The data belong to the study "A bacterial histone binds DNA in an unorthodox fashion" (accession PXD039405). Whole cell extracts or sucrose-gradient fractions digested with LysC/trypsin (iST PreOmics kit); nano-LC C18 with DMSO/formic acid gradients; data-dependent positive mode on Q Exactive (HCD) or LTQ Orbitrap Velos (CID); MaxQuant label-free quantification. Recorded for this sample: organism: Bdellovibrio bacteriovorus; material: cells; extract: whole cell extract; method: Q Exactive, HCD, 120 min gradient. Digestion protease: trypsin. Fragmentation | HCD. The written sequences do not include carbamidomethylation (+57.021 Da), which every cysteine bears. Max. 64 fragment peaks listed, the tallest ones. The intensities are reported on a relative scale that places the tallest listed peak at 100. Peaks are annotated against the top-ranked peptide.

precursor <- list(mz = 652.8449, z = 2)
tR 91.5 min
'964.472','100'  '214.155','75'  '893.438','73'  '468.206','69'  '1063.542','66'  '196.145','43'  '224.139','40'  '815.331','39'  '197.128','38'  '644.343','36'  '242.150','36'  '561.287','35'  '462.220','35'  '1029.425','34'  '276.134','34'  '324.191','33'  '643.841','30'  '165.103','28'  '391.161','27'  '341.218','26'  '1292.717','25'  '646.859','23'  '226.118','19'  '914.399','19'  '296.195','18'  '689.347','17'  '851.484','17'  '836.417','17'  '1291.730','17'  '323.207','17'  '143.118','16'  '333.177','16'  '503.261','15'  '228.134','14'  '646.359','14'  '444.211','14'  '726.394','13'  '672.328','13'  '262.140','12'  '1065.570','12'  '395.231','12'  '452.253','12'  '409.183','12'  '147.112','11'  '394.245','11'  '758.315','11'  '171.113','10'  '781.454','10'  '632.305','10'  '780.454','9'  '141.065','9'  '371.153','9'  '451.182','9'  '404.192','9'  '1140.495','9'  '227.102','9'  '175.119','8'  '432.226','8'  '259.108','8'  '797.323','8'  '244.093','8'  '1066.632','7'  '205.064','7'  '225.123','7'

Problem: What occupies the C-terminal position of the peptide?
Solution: Lysine (K).

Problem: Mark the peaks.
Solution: 143.12 [VA-CO internal]; 147.11 [y1]; 171.11 [VA internal]; 214.16 [a2]; 224.14 [b2-H2O]; 225.12 [b2-NH3]; 228.13 [QV internal]; 242.15 [b2]; 262.14 [y2]; 276.13 [FQ internal]; 323.21 [b3-H2O]; 324.19 [b3-NH3]; 333.18 [y3]; 341.22 [b3]; 394.25 [b4-H2O]; 395.23 [b4-NH3]; 404.19 [AGFQ internal]; 432.23 [GFQV internal]; 444.21 [y4-H2O]; 452.25 [b5-NH3]; 462.22 [y4]; 561.29 [y5]; 643.84 [precursor-H2O++]; 644.34 [precursor-H2O++ M+1]; 689.35 [y6]; 726.39 [b7-H2O]; 836.42 [y7]; 893.44 [y8]; 964.47 [y9]; 1063.54 [y10]

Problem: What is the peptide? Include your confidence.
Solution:
1. QLVAGFQVEADK: 99%

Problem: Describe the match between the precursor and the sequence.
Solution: From the calculated m/z, 652.8459, an error of -1.5 ppm follows.

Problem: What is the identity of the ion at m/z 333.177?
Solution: m/z 333.177, ion y3, the last 3 residues (ADK), charge 1+.